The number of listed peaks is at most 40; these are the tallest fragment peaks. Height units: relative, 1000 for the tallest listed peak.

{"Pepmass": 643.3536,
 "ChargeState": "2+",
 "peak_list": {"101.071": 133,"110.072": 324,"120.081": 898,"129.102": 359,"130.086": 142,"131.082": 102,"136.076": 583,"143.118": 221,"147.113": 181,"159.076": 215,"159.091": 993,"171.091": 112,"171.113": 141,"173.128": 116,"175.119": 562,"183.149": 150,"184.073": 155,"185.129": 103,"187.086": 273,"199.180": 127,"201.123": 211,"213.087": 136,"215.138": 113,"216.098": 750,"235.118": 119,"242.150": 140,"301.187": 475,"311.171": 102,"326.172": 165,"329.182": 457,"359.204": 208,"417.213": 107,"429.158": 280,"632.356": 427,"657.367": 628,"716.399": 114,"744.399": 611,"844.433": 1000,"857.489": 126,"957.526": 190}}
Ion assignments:
mz,ion
175.119,y1 +R
632.356,y5
844.433,y7 +PD
957.526,y8 +I
159.076,b2 +SA
216.098,b3 +G
329.182,b4 +L
311.171,b4-H2O
131.082,a2
301.187,a4
242.150,internal AGL
326.172,internal IPD
Leading candidate: SAGLIPDLIAC(+57.02)R
Conf.: almost certain, 99%
PTMs: carbamidomethylation on C11 | Molecular formula: C55H96N16O17S | Calculated monoisotopic mass: 1284.6860 Da | Mass error: +5.2 ppm | Backbone bonds with an ion: 6 of 11 | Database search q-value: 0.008 | Source protein: CTP synthase (pyr-7, Q7RZV2) | Residues: 204-215 | Protein's organism: Neurospora crassa | Precursor neutral mass: 1284.693 Da

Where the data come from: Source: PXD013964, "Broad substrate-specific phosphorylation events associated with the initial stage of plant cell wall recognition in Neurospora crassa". The sample was taken from Neurospora crassa. Experimental condition: strain: FGSC 2489; genotype: wild type; medium: Vogel's salts, pre-grown on 2% sucrose; treatment: glucomannodextrins; dose: 2 mM; time: 2 minute. Peptides were generated by digestion with trypsin. The instrument in this experiment was Q Exactive.